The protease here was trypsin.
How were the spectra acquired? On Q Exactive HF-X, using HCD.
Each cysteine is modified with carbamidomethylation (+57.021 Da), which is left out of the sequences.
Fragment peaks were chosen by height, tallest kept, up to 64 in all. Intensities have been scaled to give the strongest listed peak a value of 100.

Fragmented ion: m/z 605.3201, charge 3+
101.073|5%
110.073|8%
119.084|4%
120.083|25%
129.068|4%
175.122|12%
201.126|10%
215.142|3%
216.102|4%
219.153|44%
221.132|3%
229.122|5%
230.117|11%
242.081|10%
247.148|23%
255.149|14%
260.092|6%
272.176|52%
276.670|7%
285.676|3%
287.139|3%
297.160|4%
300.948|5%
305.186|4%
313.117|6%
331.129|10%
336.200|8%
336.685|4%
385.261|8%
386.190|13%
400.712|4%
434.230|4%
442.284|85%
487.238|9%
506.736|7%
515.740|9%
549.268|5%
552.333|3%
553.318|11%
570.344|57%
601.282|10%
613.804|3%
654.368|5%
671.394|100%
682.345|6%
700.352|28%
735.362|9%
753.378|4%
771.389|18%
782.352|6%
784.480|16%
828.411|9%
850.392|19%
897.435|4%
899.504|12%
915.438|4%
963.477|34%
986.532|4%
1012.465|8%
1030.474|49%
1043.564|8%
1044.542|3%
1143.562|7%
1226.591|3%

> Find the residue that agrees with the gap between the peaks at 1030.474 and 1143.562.
Spacing 113.088 -> leucine or isoleucine (L/I), residue mass 113.084.

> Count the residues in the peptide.
Residue count: 18.

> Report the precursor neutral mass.
That works out to 1812.938 Da: (m/z − 1.00728) × 3.

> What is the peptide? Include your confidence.
TFHTGGVAGSDITQGLPR, probability 99%

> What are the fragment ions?
y1 at 175.12, y2 at 272.18, y3 at 385.26, y4 at 442.28, y5 at 570.34, y5²⁺ at 285.68, y6 at 671.39, y6²⁺ at 336.20, y7 at 784.48, y8 at 899.50, y9 at 986.53, y10 at 1043.56, b3 at 386.19, b4 at 487.24, b6 at 601.28, b7 at 700.35, b8 at 771.39, b9 at 828.41, b10 at 915.44, b11 at 1030.47, b11²⁺ at 515.74, b12 at 1143.56, y2-NH3 at 255.15, y5-NH3 at 553.32, y6-NH3 at 654.37, b7-H2O at 682.35, b8-H2O at 753.38, b10-H2O at 897.44, b11-H2O at 1012.47, b11-H2O²⁺ at 506.74, b13-H2O at 1226.59, b13-H2O²⁺ at 613.80, a2 at 221.13, int. AG at 129.07, int. DI-CO at 201.13, int. IT at 215.14, int. TGG at 216.10, int. DI at 229.12, int. TQ at 230.12, int. GSD-H2O at 242.08, int. GSD at 260.09, int. TQG at 287.14, int. AGSD at 331.13, imm. Q at 101.07, imm. H at 110.07, imm. F at 120.08
Likely also present: FVIDSVDETGK/2 at m/z 605.31, with b2 at 247.15, y3 at 305.19, y4 at 434.23, y7 at 735.36, y8 at 850.39, y9 at 963.48